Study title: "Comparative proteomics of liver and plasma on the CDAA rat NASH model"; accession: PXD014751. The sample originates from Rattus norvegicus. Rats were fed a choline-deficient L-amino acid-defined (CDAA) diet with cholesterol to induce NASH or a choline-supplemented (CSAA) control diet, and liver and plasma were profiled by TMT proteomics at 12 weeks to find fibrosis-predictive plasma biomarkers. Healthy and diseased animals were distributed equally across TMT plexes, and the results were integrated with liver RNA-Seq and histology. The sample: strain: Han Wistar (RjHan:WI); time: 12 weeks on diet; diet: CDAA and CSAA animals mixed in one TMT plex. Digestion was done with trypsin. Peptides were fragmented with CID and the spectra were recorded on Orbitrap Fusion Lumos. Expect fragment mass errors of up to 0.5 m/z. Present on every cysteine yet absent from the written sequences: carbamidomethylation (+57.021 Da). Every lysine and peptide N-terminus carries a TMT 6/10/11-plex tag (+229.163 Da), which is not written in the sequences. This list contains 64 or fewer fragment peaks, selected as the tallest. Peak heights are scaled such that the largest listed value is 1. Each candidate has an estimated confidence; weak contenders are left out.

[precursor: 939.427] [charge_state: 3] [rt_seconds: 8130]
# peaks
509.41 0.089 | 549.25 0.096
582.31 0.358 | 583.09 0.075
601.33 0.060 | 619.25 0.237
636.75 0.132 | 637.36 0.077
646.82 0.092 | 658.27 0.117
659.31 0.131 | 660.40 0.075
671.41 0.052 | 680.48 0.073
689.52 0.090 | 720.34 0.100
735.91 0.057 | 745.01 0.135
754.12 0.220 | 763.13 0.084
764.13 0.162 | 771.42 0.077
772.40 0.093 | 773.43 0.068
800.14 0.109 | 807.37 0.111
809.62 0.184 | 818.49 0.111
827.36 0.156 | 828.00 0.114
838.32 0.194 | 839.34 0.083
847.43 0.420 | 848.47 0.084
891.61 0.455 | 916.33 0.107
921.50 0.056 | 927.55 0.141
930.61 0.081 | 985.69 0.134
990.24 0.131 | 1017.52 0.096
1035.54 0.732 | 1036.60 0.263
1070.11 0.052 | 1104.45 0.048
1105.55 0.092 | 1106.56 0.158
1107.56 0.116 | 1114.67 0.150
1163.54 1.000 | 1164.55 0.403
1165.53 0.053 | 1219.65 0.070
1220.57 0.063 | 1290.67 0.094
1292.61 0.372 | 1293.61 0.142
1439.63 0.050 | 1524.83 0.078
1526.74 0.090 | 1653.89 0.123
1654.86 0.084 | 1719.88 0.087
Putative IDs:
  QSESSVSTPSASFEPDICESAESR (0.90)
Molecular formula: C112[13C]4H183N30[15N]O48S; Calculated mass: 2815.2657 Da; Bonds covered: 9 of 23; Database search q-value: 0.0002; Source protein: UBX domain-containing protein 4 (Ubxn4, Q5HZY0); Position in protein: 126-149; Species: Rattus norvegicus; Residues the ladder does not order: Q1-V6, S7-T8, P9-S10, P15-I17, C18-E19, S20-R24
Fragment ions: 549.25 is y_5 | 582.31 is y_10^2 | 646.82 is y_11^2 | 680.48 is b_12-18^2 | 689.52 is b_12^2 | 720.34 is y_12^2 | 754.12 is b_13-18^2 | 763.13 is b_13^2 | 764.13 is y_13^2 | 818.49 is b_14-18^2 | 827.36 is b_14^2 | 838.32 is y_7 | 839.34 is y_7 13C | 847.43 is b_6 | 848.47 is b_6 13C | 891.61 is y_16^2 | 985.69 is y_18^2 | 990.24 is b_17^2 | 1017.52 is b_8-18 | 1035.54 is b_8 | 1036.60 is b_8 13C | 1114.67 is b_9-18 | 1163.54 is y_10 | 1164.55 is y_10 13C | 1219.65 is b_10 | 1220.57 is b_10 13C | 1290.67 is b_11 | 1292.61 is y_11 | 1293.61 is y_11 13C | 1439.63 is y_12 | 1524.83 is b_13 | 1526.74 is y_13 | 1653.89 is b_14 | 1654.86 is b_14 13C